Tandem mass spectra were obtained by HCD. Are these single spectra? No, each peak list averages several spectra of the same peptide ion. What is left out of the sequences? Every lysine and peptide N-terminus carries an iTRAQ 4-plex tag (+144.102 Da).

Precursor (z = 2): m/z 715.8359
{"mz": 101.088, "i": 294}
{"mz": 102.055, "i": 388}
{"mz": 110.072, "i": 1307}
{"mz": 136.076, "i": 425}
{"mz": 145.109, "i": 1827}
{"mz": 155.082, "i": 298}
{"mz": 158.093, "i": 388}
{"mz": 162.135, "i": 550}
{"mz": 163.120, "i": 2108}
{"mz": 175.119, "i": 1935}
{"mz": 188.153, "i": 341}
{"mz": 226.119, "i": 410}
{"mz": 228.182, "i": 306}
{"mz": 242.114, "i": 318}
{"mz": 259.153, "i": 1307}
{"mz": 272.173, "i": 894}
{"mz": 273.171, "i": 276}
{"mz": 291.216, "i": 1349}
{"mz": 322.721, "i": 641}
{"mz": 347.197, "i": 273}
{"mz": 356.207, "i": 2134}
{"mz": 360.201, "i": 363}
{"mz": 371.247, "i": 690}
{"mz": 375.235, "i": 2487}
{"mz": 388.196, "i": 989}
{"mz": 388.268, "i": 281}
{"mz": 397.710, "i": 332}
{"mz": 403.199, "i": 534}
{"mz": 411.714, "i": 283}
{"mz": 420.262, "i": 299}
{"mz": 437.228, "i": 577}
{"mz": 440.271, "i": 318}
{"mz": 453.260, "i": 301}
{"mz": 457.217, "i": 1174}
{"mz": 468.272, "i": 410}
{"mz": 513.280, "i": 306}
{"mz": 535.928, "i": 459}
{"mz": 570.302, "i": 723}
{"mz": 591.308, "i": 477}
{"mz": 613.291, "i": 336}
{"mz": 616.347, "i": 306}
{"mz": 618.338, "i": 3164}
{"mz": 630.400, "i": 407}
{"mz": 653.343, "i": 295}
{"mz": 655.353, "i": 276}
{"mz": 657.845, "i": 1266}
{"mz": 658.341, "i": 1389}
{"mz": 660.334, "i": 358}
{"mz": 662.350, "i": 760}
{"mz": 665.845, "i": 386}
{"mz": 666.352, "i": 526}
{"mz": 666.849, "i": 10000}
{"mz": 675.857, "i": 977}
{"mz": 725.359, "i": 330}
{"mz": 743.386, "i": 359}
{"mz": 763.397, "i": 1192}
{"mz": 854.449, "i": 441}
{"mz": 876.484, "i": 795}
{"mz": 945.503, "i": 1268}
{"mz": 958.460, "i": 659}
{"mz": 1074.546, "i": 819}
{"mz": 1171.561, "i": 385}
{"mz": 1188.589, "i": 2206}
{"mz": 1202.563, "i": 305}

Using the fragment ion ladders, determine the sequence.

The precursor, m/z 715.8359 with charge state 2+, has neutral mass 1429.657 Da.

Reading the y ions from the C-terminus, with water plus a proton (19.018) as the start:
y1 175.119: +156.101 = R
y3 375.235: +200.116 = possibly L/I + S, or T + V (order not shown)
y5 591.308: +216.073 = possibly D + T, or E + S (order not shown)
y6 662.350: +71.042 = A
y7 763.397: +101.047 = T
y8 876.484: +113.087 = L/I
Intact peptide (MH+) less the final y ion: 554.18 = a stretch that the mass alone does not identify

b series read N-terminus first; origin at a proton (1.007):
b1 259.153: +258.146 = N with the terminal +144.10
b2 388.196: +129.043 = E

Joining the ladders at b 388.196 and y 876.484: 166.99 = S(+79.97)

These singly charged ions give only part of the sequence: NES(+79.97)LTA<gap 216.073><gap 200.116>R. Read L as L or I.

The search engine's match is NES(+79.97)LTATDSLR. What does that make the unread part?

216.073 = TD (calculated 216.075)
200.116 = SL (calculated 200.116)
The peptide's calculated mass is 1429.657 Da.

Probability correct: 0.99
Assigned peaks:
- 666.849: precursor-H3PO4^2
- 375.235: y3
- 175.119: y1
- 145.109: cleaved tag
- 259.153: b1
- 945.503: y9-H3PO4
- 763.397: y7
- 457.217: b3-H3PO4
- 388.196: b2
- 1074.546: y10-H3PO4
- 876.484: y8
- 662.350: y6
- 570.302: b4-H3PO4
- 958.460: b8-H3PO4
- 591.308: y5
- 102.055: immonium E
- 158.093: y1-NH3
- 360.201: a2